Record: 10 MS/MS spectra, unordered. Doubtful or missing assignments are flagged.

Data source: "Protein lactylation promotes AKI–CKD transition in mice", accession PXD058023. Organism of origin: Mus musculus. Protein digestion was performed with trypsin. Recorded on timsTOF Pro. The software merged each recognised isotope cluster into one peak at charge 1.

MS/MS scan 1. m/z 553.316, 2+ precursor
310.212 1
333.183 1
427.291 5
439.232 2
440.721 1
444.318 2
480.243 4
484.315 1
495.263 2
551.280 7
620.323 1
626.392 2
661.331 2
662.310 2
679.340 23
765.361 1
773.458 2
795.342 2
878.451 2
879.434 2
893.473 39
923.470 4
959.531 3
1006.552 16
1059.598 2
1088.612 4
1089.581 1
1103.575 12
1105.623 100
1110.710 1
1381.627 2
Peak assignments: parent (1105.623), y7 (893.473), y6 (679.340), y8 (1006.552), y5 (551.280), b3 (427.291), y4 (480.243), b8 (959.531), y6-NH3 (662.310), y8-NH3(2+) (495.263), y6-H2O (661.331), b6 (773.458), b5 (626.392), y3 (333.183)
Proposed peptide: VLK[hydroxyisobutyryl]QAFGEK 90%
Share of listed intensity explained: 83%
Protein: Syntenin-1 (Sdcbp, O08992)
Protein positions: 178-186
Taxon: Mus musculus
Order not shown by the fragments: G7-E8

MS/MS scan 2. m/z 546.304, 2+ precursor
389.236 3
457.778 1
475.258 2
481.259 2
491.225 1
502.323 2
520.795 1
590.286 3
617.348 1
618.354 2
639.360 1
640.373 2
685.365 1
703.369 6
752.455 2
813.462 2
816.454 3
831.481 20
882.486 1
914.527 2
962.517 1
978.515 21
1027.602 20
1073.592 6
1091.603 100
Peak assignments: parent (1091.603), y7 (978.515), y6 (831.481), b5 (703.369), y3 (389.236), b6 (816.454), b4 (590.286), b3 (475.258), y4 (502.323), b6-CH4SO (752.455), b5-H2O (685.365), y5 (617.348)
Proposed peptide: IM[Oxidation]K[hydroxyisobutyryl]DILEK 90%
Share of listed intensity explained: 79%
Protein: Heat shock protein HSP 90-alpha (Hsp90aa1, P07901)
Protein positions: 575-582
Taxon: Mus musculus
Order not shown by the fragments: E7-K8

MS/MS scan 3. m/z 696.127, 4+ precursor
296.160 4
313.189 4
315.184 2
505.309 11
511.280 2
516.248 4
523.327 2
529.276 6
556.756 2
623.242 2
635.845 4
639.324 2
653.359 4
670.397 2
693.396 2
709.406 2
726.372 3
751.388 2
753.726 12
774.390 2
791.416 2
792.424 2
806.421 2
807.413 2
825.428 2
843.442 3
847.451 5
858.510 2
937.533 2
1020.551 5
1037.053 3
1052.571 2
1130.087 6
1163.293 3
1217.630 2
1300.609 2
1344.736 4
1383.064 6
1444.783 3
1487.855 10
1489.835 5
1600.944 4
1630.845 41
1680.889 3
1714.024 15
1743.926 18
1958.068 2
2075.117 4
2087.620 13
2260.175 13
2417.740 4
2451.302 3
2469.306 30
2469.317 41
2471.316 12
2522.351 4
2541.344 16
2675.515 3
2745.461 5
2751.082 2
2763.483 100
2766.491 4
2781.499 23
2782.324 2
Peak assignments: y14 (1630.845), y20 (2469.306), parent (2781.499), y15 (1743.926), y18(3+) (753.726), b5-H2O (505.309), y18(2+) (1130.087), y21(3+) (847.451), b8-H2O (1020.551), y21-H2O (2522.351), y16(3+) (653.359), y21(4+) (635.845), b3 (313.189), b3-NH3 (296.160), int WDK[hydroxyisobutyryl] (516.248), y17(2+) (1037.053), y12 (1444.783), b5 (523.327), b13-H2O(2+) (792.424), b6 (709.406), y9 (1052.571), y16 (1958.068), y8 (937.533), b7-H2O (806.421), b8-NH3(2+) (511.280), b7-NH3 (807.413), b20-NH3(2+) (1217.630), y19(3+) (791.416)
Proposed peptide: QLAPIWDK[hydroxyisobutyryl]LGETYKDHENIIIAK 90%
Share of listed intensity explained: 40%
Protein: Protein disulfide-isomerase (P4hb, P09103)
Protein positions: 404-426
Taxon: Mus musculus
Order not shown by the fragments: Q1-L2, G10-E11, T12-K14, H16-K23

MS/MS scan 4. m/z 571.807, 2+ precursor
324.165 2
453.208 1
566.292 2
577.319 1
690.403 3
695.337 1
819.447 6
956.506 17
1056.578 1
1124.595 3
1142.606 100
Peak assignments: parent (1142.606), y7 (956.506), y6 (819.447), y5 (690.403), b3 (324.165), b5 (566.292), b4 (453.208), b6 (695.337), y4 (577.319)
Proposed peptide: SVHELEK[hydroxyisobutyryl]SK 85%
Share of listed intensity explained: 97%
Protein: Myosin-9 (Myh9, Q8VDD5)
Protein positions: 1519-1527
Taxon: Mus musculus
Order not shown by the fragments: S1-V2, K7-K9

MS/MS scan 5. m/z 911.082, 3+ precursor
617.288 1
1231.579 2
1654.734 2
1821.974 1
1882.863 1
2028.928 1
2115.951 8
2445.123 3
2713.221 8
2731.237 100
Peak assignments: parent (2731.237), y18 (2115.951), y17 (2028.928)
Proposed peptide: ASENK[hydroxyisobutyryl]SFDIFC[Carbamidomethyl]DVGHM[Oxidation]ALDTLMK 20%; alternatively ASENK[hydroxyisobutyryl]SFDIFC[Carbamidomethyl]DVGHMALDTLM[Oxidation]K 15%

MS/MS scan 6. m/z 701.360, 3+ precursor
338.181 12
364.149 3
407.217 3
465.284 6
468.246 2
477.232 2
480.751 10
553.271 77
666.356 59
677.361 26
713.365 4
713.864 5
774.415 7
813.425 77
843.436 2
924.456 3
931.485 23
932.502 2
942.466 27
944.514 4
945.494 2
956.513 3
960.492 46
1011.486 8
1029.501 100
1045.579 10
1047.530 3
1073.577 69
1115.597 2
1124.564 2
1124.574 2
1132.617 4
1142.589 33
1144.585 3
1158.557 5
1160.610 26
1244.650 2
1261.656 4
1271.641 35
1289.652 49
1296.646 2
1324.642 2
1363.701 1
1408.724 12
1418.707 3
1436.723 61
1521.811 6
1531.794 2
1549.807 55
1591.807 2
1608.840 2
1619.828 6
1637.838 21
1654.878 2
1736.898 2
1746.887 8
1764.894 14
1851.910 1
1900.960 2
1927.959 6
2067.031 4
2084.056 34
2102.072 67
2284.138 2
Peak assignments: y8 (1029.501), y4 (553.271), y6 (813.425), b8 (1073.577), parent (2102.072), b11 (1436.723), y5 (666.356), b12 (1549.807), b10 (1289.652), b7 (960.492), b10-H2O (1271.641), y9 (1142.589), y7 (942.466), b9 (1160.610), b5 (677.361), b14 (1764.894), a11 (1408.724), y2 (338.181), b7(2+) (480.751), a8 (1045.579), b14-H2O (1746.887), y8-H2O (1011.486), b6 (774.415), b15 (1927.959), a12 (1521.811), b3 (465.284), y11(2+)+i (713.864), y11(2+) (713.365), a9 (1132.617), a10 (1261.656), y6(2+) (407.217), b11-H2O (1418.707), int SEF (364.149), y7-H2O (924.456), y9-H2O (1124.574), b12-H2O (1531.794), a7 (932.502), int LSEF (477.232), a14 (1736.898)
Proposed peptide: IHK[hydroxyisobutyryl]PDPWLSEFLSQYR 90%
Share of listed intensity explained: 88%
Protein: Peroxisomal bifunctional enzyme (Ehhadh, Q9DBM2)
Protein positions: 584-599
Taxon: Mus musculus
Order not shown by the fragments: I1-K3, P4-D5, S13-Q14

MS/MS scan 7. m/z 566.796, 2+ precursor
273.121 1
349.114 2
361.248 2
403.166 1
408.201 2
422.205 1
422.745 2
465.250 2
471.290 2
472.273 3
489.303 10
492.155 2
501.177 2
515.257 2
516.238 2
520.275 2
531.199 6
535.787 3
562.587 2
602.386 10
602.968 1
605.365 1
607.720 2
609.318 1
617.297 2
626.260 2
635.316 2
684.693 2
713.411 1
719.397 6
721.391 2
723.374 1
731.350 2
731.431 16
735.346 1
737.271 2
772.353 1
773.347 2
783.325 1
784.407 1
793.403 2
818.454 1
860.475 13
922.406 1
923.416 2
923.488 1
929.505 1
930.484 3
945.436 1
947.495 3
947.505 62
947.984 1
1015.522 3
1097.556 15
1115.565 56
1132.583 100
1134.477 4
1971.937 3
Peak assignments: parent (1132.583), y7 (947.505), y5 (731.431), y6 (860.475), y4 (602.386), y3 (489.303), b5 (531.199), y3-NH3 (472.273), y7-NH3 (930.484), y2 (361.248), y3-H2O (471.290), y7-H2O(2+) (465.250), y7-H2O (929.505), y5-H2O (713.411), b7 (772.353), b3 (273.121)
Proposed peptide: GQSEEIQK[hydroxyisobutyryl]K 85%
Share of listed intensity explained: 62%
Protein: Large ribosomal subunit protein eL24 (Rpl24, Q8BP67)
Protein positions: 62-70
Taxon: Mus musculus
Order not shown by the fragments: G1-Q2, K8-K9

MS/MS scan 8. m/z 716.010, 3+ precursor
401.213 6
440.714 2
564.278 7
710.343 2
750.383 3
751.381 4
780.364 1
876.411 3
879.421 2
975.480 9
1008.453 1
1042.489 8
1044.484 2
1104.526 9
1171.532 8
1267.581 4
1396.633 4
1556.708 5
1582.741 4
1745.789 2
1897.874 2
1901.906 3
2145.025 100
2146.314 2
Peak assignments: b9 (975.480), b10 (1104.526), y7 (1042.489), y8 (1171.532), y4 (564.278), y3 (401.213), b13 (1582.741), b12 (1396.633), b11 (1267.581), b8 (876.411), y5 (750.383), y6 (879.421), b14 (1745.789)
Proposed peptide: KTDGVYDPVEYEK[Carboxymethyl]YPER 40%

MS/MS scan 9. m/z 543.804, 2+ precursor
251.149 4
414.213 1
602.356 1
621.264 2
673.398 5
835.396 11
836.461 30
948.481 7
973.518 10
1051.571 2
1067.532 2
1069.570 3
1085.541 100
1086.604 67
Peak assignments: parent (1086.604), y6 (836.461), y7 (973.518), y5 (673.398), b2 (251.149), b3 (414.213), y4 (602.356)
Proposed peptide: LHYAK[hydroxyisobutyryl]NVR 85%
Share of listed intensity explained: 48%
Protein: Ectonucleotide pyrophosphatase/phosphodiesterase family member 3 (Enpp3, Q6DYE8)
Protein positions: 447-454
Taxon: Mus musculus
Order not shown by the fragments: K5-R8

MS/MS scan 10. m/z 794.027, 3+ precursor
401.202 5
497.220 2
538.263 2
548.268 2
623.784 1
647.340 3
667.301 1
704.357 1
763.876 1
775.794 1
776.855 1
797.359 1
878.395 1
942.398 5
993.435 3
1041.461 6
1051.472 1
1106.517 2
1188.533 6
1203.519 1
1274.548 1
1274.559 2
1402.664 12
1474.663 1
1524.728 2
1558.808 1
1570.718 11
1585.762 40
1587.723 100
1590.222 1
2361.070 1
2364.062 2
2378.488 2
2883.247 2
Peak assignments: y9 (993.435), y9(2+) (497.220), y10 (1106.517), b10 (1274.548), b12 (1474.663), b9 (1203.519)
Proposed peptide: EDYHK[hydroxyisobutyryl]SLEDALSSDTSGHFR 30%